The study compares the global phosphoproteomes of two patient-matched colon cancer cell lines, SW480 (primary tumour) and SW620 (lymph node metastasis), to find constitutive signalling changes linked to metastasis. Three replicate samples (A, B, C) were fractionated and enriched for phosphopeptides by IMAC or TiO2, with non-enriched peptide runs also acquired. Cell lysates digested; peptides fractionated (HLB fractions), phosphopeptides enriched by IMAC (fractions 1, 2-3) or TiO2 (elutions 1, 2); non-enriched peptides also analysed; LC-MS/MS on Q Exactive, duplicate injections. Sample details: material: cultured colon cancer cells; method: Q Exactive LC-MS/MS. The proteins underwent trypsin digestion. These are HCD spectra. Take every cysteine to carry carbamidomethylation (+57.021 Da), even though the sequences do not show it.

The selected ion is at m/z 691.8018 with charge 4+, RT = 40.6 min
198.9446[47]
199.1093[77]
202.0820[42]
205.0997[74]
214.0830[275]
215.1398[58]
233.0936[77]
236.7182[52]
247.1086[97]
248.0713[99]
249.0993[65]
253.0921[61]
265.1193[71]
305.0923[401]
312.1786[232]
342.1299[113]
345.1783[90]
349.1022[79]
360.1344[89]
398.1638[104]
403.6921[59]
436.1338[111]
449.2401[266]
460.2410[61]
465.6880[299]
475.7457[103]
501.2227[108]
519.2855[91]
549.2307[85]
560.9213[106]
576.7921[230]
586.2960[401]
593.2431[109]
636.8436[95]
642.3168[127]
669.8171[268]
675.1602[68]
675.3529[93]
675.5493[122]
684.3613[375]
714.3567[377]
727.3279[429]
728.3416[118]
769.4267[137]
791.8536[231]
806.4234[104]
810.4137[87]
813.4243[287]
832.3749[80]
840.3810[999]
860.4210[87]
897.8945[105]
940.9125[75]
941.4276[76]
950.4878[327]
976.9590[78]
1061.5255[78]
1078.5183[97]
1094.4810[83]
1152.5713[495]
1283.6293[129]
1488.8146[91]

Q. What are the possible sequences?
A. SCGMIYTASNPEDEMQHVQHHHR
Match confidence: 0.99

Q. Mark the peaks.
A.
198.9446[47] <n/a>
199.1093[77] <n/a>
202.0820[42] <int(SN)>
205.0997[74] <n/a>
214.0830[275] <n/a>
215.1398[58] <n/a>
233.0936[77] <n/a>
236.7182[52] <n/a>
247.1086[97] <int(YT-H2O)>
248.0713[99] <b2>
249.0993[65] <n/a>
253.0921[61] <n/a>
265.1193[71] <int(YT)>
305.0923[401] <b3>
312.1786[232] <y2>
342.1299[113] <int(PED)>
345.1783[90] <n/a>
349.1022[79] <int(CGM)>
360.1344[89] <n/a>
398.1638[104] <n/a>
403.6921[59] <n/a>
436.1338[111] <b4>
449.2401[266] <y3>
460.2410[61] <n/a>
465.6880[299] <n/a>
475.7457[103] <y7++>
501.2227[108] <n/a>
519.2855[91] <n/a>
549.2307[85] <n/a>
560.9213[106] <n/a>
576.7921[230] <n/a>
586.2960[401] <y4>
593.2431[109] <n/a>
636.8436[95] <n/a>
642.3168[127] <n/a>
669.8171[268] <y10++>
675.1602[68] <n/a>
675.3529[93] <n/a>
675.5493[122] <n/a>
684.3613[375] <n/a>
714.3567[377] <y5>
727.3279[429] <y11++>
728.3416[118] <n/a>
769.4267[137] <n/a>
791.8536[231] <y12++>
806.4234[104] <n/a>
810.4137[87] <n/a>
813.4243[287] <y6>
832.3749[80] <n/a>
840.3810[999] <y13++>
860.4210[87] <n/a>
897.8945[105] <n/a>
940.9125[75] <y15++>
941.4276[76] <n/a>
950.4878[327] <y7>
976.9590[78] <n/a>
1061.5255[78] <y8-NH3>
1078.5183[97] <n/a>
1094.4810[83] <n/a>
1152.5713[495] <n/a>
1283.6293[129] <n/a>
1488.8146[91] <n/a>

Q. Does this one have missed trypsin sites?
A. Missed cleavages: none.

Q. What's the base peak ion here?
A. m/z 840.3810: y13++, the last 13 residues (PEDEMQHVQHHHR), charge 2+.